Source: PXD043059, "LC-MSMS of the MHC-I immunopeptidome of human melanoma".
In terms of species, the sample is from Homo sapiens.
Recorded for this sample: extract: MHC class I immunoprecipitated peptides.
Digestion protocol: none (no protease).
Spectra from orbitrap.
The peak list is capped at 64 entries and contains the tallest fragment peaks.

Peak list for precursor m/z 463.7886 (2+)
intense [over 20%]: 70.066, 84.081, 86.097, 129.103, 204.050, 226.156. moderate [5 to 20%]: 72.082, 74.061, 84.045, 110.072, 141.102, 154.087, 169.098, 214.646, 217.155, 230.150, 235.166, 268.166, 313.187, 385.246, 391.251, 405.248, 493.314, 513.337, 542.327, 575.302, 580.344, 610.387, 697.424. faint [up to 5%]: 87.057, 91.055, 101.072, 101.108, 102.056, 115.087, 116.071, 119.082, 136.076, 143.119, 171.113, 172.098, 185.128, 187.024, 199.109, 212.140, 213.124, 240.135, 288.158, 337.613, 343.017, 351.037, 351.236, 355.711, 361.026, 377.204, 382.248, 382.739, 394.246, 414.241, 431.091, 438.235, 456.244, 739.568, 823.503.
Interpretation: KTSPKPAVV
Confidence: 0.99
Modified residues: none | Molecular formula: C42H75N11O12 | Theoretical neutral mass: 925.5597 Da | Mass error: +3.2 ppm | Backbone bonds with an ion: 6 of 8
Assignments:
  70.066 imm P
  72.082 imm V
  74.061 imm T
  84.081 imm K-NH3
  101.108 a(1)
  199.109 b(4)-NH3 2+
  212.140 b(2)-H2O
  213.124 b(2)-NH3
  217.155 y(2)
  230.150 b(2)
  268.166 int PAV
  313.187 int SPK
  355.711 b(7) 2+
  385.246 y(4)
  394.246 int PKPA
  405.248 b(8) 2+
  414.241 b(4)
  493.314 int PKPAV
  513.337 y(5)
  542.327 b(5)
  610.387 y(6)
  697.424 y(7)